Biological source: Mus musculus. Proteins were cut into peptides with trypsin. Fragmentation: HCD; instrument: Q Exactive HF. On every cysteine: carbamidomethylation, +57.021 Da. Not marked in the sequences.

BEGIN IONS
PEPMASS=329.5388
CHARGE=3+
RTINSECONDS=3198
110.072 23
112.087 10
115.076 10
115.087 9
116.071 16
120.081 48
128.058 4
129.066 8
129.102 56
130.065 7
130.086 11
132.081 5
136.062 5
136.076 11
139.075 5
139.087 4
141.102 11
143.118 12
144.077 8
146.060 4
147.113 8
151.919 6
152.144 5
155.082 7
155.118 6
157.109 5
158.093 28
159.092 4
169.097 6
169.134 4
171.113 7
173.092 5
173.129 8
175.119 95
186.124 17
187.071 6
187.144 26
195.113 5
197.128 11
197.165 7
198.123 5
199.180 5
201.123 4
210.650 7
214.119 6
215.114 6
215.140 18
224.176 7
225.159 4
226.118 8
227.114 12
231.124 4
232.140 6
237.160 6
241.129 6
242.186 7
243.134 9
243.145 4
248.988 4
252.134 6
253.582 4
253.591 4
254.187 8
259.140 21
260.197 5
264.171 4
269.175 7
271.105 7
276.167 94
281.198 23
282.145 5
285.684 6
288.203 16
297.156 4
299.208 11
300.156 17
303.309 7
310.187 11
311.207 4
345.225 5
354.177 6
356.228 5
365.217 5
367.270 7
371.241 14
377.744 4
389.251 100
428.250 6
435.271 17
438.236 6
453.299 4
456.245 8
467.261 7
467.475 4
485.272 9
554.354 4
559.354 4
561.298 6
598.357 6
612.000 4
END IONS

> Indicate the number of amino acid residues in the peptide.
Residue count: 9.

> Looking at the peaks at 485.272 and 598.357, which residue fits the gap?
gap=113.085; residue=leucine or isoleucine (L/I); residue mass=113.084

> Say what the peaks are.
immonium R-NH3 112.087, b3-H2O²⁺ 141.102, y1-H2O 157.109, y1-NH3 158.093, b2-NH3 169.097, y1 175.119, b2 186.124, y2-NH3 259.140, y2 276.167, b3-H2O 281.198, int. LEG-H2O 282.145, b3 299.208, int. LEG 300.156, y3-H2O 371.241, y3 389.251, b4 428.250, b5-H2O 467.261, b5 485.272, y5 559.354, b6 598.357

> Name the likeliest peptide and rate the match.
1. GKLEGLLTR - secure